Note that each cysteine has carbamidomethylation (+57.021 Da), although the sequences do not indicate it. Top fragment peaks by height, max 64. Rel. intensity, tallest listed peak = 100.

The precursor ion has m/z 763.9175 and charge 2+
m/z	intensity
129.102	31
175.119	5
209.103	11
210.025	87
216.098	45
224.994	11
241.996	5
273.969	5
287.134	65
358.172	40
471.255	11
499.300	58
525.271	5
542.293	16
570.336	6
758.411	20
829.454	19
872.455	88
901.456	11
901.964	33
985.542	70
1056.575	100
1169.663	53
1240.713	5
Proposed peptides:
#1 TNAALAINSTAPLNR	0.99
PTMs: none
Calculated mass: 1525.8213 Da
Precursor error: -0.5 ppm
Share of listed intensity explained: 73%
Cleavages seen: 10 of 14
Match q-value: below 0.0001
Measured neutral mass: 1525.820 Da
Fragment annotation:
m/z 175.119: y1
m/z 216.098: b2
m/z 287.134: b3
m/z 358.172: b4
m/z 471.255: b5
m/z 499.300: y4
m/z 525.271: b6-NH3
m/z 542.293: b6
m/z 570.336: y5
m/z 758.411: y7
m/z 872.455: y8
m/z 985.542: y9
m/z 1056.575: y10
m/z 1169.663: y11
m/z 1240.713: y12

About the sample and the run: This one is from Pseudomonas putida KT2440. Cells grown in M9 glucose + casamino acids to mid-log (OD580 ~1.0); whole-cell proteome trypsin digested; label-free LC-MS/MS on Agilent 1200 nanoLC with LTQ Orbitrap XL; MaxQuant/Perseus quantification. Protein cleavage by trypsin. The spectra were recorded on LTQ Orbitrap XL.